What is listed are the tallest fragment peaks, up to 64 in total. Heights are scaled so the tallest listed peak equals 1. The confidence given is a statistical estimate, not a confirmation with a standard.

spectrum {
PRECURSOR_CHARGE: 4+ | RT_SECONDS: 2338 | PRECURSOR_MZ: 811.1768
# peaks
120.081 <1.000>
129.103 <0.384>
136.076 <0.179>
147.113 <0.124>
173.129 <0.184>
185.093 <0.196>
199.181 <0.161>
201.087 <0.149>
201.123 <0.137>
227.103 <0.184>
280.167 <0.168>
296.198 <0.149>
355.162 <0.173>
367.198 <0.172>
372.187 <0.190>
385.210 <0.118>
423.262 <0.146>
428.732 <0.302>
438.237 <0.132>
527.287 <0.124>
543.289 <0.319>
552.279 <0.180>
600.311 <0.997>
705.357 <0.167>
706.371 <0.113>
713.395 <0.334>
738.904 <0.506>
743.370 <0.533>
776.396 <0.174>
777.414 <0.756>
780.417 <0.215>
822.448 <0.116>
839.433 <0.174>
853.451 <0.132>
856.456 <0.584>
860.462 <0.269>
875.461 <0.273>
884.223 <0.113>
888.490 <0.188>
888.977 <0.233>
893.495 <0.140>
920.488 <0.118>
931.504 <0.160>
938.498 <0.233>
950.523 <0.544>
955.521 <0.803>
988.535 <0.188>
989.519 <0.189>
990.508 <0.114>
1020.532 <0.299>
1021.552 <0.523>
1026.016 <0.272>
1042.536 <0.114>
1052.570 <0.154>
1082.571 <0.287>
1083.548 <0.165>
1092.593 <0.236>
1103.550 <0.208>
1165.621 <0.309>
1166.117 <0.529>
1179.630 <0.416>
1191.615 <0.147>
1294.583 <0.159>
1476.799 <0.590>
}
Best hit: KFDTNVAVNNVSFSVNKGEIFAFLGPNGAGK
Est. probability: 90%
PTMs: none | Precursor mass error: +6.6 ppm | Share of listed intensity explained: 34% | Backbone bonds with an ion: 14 of 30 | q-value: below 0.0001 | Protein: ABC transporter ATP binding protein family member (MMP0167, Q6M0V1) | Measured neutral mass: 3240.678 Da
Explained peaks: 147.113 = y1, 543.289 = y6, 600.311 = y7, 713.395 = y8, 860.462 = y9, 931.504 = y10, 1020.532 = y20^2, 705.357 = b6, 776.396 = b7, 875.461 = b8, 438.237 = b8^2, 989.519 = b9, 1103.550 = b10, 552.279 = b10^2, 1026.016 = b19^2, 1082.571 = b20^2, 1191.615 = b22^2, 129.103 = y1-H2O, 120.081 = Imm-F
Looks chimeric with: NGKTDLNLVPSISAAGIEEVYLK/3 at m/z 811.10, with 423.262 = y3, 743.370 = b7, 780.417 = y6, 856.456 = b8, 893.495 = y7, 950.523 = y8, 955.521 = b9, 1021.552 = y9, 1052.570 = b10, 1092.593 = y10, 1179.630 = y11, 1476.799 = y14

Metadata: Species in the dataset: Nitratidesulfovibrio vulgaris str. Hildenborough and Methanococcus maripaludis S2. The protease used was trypsin. Acquisition: HCD on Orbitrap Exploris 480.